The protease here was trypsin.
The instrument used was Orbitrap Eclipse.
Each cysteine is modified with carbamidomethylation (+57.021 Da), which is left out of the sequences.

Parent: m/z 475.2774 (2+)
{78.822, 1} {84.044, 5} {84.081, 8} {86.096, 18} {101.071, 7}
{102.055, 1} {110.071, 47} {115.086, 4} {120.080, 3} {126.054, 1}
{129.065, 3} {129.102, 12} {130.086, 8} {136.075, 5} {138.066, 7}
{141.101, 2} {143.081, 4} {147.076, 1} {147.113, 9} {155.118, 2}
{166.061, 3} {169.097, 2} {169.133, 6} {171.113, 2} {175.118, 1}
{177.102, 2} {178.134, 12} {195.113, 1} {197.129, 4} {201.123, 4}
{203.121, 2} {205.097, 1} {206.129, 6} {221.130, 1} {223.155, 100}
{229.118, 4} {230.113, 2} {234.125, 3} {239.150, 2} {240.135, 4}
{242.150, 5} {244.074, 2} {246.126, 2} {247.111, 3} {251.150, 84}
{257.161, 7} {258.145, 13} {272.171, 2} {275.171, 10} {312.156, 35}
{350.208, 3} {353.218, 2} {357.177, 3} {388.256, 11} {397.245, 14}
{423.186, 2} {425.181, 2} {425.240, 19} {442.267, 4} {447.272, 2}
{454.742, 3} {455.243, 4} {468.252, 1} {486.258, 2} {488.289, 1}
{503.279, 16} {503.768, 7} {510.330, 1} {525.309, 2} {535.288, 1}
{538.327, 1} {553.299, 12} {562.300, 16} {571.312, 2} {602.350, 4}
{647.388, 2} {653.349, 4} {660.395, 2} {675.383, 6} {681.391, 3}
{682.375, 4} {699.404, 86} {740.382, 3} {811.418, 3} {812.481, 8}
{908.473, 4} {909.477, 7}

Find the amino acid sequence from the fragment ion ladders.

In neutral form, the 2+ precursor at m/z 475.2774 has a mass of 948.540 Da.

y series, read from the C-terminus, starting from water plus a proton (19.018):
y1 147.113: +128.095 = K
y2 275.171: +128.058 = Q
y3 388.256: +113.085 = L/I
y4 503.279: +115.023 = D
y5 602.350: +99.071 = V
y6 699.404: +97.054 = P
y7 812.481: +113.077 = L/I
From the final y ion to the full peptide (MH+): 137.07 = H

Reading from the N-terminal end, the b series starts at a proton (1.007):
b2 251.150: +250.143 = perhaps H + L/I (order unknown)
b4 447.272: +196.122 = perhaps P + V (order unknown)
b5 562.300: +115.028 = D
b6 675.383: +113.083 = L/I
Going from the last b ion to the whole peptide (MH+ minus water): 256.15 = perhaps K + Q (order unknown)

The peptide matched here is HLPVDIQK; its mass is calculated as 948.539 Da. Note that the steps do not separate L from I.

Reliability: confident
Explained peaks: 147.113 y1; 275.171 y2; 388.256 y3; 503.279 y4; 602.350 y5; 699.404 y6; 350.208 y6²⁺; 812.481 y7; 251.150 b2; 447.272 b4; 562.300 b5; 675.383 b6; 129.102 y1-H2O; 130.086 y1-NH3; 257.161 y2-H2O; 258.145 y2-NH3; 486.258 y4-NH3; 681.391 y6-H2O; 682.375 y6-NH3; 223.155 a2; 647.388 a6; 169.133 internal PV-CO; 197.129 internal PV; 201.123 internal DI-CO; 229.118 internal DI; 242.150 internal IQ; 312.156 internal PVD; 357.177 internal DIQ; 425.240 internal LPVD; 553.299 internal PVDIQ; 84.044 imm Q-NH3; 84.081 imm K-NH3; 86.096 imm L/I; 101.071 imm Q; 110.071 imm H
Probable second peptide in the scan: AASSTPPASPFHPR/3 at m/z 474.91, with 143.081 b2; 175.118 y1; 230.113 b3; 272.171 y2; 653.349 y5; 740.382 y6; 811.418 y7; 908.473 y8